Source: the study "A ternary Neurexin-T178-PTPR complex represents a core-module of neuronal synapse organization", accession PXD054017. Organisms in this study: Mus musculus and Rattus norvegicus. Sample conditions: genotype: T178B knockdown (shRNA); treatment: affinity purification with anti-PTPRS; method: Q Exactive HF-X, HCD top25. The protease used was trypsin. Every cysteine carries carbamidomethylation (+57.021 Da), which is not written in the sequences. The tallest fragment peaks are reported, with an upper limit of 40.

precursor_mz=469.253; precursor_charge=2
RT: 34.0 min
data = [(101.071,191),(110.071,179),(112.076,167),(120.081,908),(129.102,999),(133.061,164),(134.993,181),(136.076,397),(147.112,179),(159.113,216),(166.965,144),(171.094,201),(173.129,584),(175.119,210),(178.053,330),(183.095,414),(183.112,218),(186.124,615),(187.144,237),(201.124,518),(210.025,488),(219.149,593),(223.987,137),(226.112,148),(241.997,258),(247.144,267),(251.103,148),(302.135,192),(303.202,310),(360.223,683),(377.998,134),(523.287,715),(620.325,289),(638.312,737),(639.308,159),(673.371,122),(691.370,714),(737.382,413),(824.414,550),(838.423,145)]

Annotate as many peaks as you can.
147.112 y1 +K, 303.202 y2 +K(+27.99), 360.223 y3 +G, 523.287 y4 +Y, 638.312 y5 +D, 737.382 y6 +V, 824.414 y7 +S, 201.124 b2 +LS, 129.102 y1-H2O, 183.112 b2-H2O, 173.129 a2, 302.135 SVD internal, 136.076 Y immonium

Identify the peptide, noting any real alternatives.
LSVDYGK(+27.99)K
Confidence in the match: 90%
Also possible: none found

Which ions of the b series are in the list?
b2.